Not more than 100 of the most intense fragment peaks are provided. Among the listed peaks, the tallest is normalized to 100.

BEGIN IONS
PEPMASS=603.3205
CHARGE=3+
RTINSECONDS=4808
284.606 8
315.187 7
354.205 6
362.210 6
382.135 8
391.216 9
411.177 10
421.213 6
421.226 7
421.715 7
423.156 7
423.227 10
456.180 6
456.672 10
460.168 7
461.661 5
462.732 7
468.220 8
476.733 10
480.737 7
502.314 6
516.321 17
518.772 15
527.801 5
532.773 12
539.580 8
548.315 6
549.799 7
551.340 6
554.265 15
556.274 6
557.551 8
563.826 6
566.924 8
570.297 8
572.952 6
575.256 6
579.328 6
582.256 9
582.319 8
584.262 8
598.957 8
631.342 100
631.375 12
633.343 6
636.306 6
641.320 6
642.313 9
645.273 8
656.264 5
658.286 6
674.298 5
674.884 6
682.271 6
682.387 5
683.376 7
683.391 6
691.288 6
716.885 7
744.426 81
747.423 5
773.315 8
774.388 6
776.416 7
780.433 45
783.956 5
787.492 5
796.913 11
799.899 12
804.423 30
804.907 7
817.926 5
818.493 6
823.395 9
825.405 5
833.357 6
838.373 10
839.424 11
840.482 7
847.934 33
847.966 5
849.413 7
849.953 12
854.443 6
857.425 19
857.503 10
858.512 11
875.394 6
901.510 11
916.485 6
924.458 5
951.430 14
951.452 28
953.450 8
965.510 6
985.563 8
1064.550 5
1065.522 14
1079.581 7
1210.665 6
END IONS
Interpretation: EHDAEIKQLNQELLK, probability 90%
Modified residues: none
Molecular formula: C78H130N22O27
Calculated monoisotopic mass: 1806.9476 Da
Mass error: -4.4 ppm
Bond coverage: 4 of 14
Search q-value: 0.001
Fragment matches:
382.135,b(3)+
532.773,b(9)++
744.426,y(6)+
823.395,b(7)+
840.482,y(7)-NH3+
857.503,y(7)+
951.452,b(8)+
985.563,y(8)+
1064.550,b(9)+

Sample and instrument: This one is from Adineta vaga. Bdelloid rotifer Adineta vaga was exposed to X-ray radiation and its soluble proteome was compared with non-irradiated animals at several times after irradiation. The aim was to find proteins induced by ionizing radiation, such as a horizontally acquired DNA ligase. The sample was digested using trypsin. MS instrument: timsTOF Pro.